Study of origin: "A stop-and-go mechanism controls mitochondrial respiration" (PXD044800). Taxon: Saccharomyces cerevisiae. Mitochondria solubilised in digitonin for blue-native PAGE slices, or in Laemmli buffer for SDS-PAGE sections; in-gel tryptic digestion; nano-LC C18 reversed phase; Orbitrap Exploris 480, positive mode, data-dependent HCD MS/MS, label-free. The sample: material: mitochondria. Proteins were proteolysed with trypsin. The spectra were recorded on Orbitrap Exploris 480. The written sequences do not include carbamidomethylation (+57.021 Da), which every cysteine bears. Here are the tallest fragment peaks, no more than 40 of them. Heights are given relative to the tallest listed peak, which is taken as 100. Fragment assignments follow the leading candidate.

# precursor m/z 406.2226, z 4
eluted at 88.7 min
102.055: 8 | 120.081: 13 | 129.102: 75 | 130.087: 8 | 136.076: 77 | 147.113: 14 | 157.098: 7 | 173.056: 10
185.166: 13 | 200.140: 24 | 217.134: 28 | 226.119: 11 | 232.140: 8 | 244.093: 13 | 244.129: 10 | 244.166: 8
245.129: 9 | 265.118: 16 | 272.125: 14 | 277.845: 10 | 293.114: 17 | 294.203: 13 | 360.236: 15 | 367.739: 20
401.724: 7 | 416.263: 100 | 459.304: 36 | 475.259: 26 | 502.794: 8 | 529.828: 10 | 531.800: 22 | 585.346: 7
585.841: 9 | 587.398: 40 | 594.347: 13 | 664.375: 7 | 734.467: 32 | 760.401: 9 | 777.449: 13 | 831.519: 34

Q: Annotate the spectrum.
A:
y(7)++	416.263
imm(Y)	136.076
int. GV-CO	129.102
y(5)	587.398
y(4)	459.304
y(7)	831.519
y(6)	734.467
int. PF-CO	217.134
y(6)++	367.739
int. YE	293.114
int. YE-CO	265.118
y(3)	360.236
b(3)	272.125
int. EN	244.093
y(10)++	594.347
y(5)++	294.203
imm(F)	120.081
b(2)	173.056
a(3)	244.129
y(9)++	529.828
y(7)+++	277.845
int. PF	245.129
y(10)-NH3++	585.841
imm(E)	102.055
y(2)	232.140
int. GV	157.098
y(10)-H2O++	585.346
parent-H2O++++	401.724

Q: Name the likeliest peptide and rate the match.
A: DGVYENIPFKVKGR
Conf.: very strong, 99%
Runners-up: none close

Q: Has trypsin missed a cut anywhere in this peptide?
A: Yes, 2; the enzyme did not cut after K10 and K12.

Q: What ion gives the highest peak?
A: m/z 416.263 is identified as y(7)++, representing the last 7 residues (PFKVKGR), charge 2+.

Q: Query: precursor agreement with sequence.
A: Calc. m/z 406.2229, error -0.7 ppm.

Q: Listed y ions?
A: y2, y3, y4, y5, y6, y7, y9 and y10.